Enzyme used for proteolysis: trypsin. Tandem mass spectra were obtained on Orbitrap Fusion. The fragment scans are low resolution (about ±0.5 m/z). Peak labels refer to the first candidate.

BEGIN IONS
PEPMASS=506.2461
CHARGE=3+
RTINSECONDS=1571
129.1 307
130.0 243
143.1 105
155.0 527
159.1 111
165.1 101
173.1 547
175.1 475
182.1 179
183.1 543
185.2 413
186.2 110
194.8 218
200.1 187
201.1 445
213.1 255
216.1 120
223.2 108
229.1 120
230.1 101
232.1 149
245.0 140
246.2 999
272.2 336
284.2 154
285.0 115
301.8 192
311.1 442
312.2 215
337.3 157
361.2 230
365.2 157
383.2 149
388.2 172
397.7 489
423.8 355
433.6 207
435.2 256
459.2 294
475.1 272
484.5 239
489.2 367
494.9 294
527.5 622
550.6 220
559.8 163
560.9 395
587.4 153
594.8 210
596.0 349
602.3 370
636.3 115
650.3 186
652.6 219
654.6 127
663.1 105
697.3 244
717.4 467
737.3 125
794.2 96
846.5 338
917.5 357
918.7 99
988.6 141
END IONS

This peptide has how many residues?
It contains 14 residues.

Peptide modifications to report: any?
No modifications to list.

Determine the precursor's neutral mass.
Take the m/z, subtract 1.00728, multiply what remains by 3, and you get 1515.716 Da.

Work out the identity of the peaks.
ion	m/z
y1 +R	175.1
y2 +A	246.2
y3 +D	361.2
y4 +K	489.2
y5 +L	602.3
y5++	301.8
y6 +D	717.4
y7 +E	846.5
y7++	423.8
y8 +A	917.5
y8++	459.2
y9 +A	988.6
y9++	494.9
y11++ +AE	594.8
b2 +EA	201.1
b12++	636.3
b2-H2O	183.1
b3-H2O	311.1
b4-NH3	383.2
a2	173.1

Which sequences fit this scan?
EAQAEAAEDLKDAR
Reliability: 0.99
Alternative assignments: none found